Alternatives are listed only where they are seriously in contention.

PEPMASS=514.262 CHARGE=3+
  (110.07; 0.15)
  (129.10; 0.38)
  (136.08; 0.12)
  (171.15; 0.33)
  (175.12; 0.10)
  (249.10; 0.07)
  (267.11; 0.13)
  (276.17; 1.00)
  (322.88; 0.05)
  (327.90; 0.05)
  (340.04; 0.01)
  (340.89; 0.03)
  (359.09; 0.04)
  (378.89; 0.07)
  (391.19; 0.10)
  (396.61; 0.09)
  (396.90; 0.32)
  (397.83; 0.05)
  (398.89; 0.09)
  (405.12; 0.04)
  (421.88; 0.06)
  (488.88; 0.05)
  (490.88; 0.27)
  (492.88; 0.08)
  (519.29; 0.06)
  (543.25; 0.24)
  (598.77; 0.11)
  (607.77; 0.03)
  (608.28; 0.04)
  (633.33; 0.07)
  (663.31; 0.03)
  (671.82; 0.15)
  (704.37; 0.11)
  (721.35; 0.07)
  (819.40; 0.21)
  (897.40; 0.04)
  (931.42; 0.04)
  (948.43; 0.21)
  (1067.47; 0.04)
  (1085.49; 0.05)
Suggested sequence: VVKEHEDANKDTR
Estimated probability: 99%
PTMs: none
Bonds covered: 12 of 12
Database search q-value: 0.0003
Interpreted peaks:
  (110.07; 0.15) immonium H
  (129.10; 0.38) ?
  (136.08; 0.12) ?
  (171.15; 0.33) a2
  (175.12; 0.10) y1
  (249.10; 0.07) EH-H2O internal
  (267.11; 0.13) EH internal
  (276.17; 1.00) y2
  (322.88; 0.05) ?
  (327.90; 0.05) ?
  (340.04; 0.01) ?
  (340.89; 0.03) ?
  (359.09; 0.04) ?
  (378.89; 0.07) ?
  (391.19; 0.10) y3
  (396.61; 0.09) ?
  (396.90; 0.32) ?
  (397.83; 0.05) ?
  (398.89; 0.09) ?
  (405.12; 0.04) ?
  (421.88; 0.06) ?
  (488.88; 0.05) ?
  (490.88; 0.27) ?
  (492.88; 0.08) ?
  (519.29; 0.06) y4
  (543.25; 0.24) y9²⁺
  (598.77; 0.11) y10-H2O²⁺
  (607.77; 0.03) y10²⁺
  (608.28; 0.04) ?
  (633.33; 0.07) y5
  (663.31; 0.03) y11-NH3²⁺
  (671.82; 0.15) y11²⁺
  (704.37; 0.11) y6
  (721.35; 0.07) y12²⁺
  (819.40; 0.21) y7
  (897.40; 0.04) ?
  (931.42; 0.04) y8-NH3
  (948.43; 0.21) y8
  (1067.47; 0.04) y9-H2O
  (1085.49; 0.05) y9

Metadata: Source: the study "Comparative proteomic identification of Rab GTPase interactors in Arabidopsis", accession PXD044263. The specimen is from Arabidopsis thaliana. The sample: strain: Col-0; material: roots; treatment: naphthyl acetic acid; dose: 5 µM; time: 3 days after treatment (17 days growth); medium: 0.3x Murashige and Skoog, 1% sucrose, liquid; extract: anti-GFP co-immunoprecipitation of crosslinked microsomes. Cleaved with trypsin. Run on Q Exactive.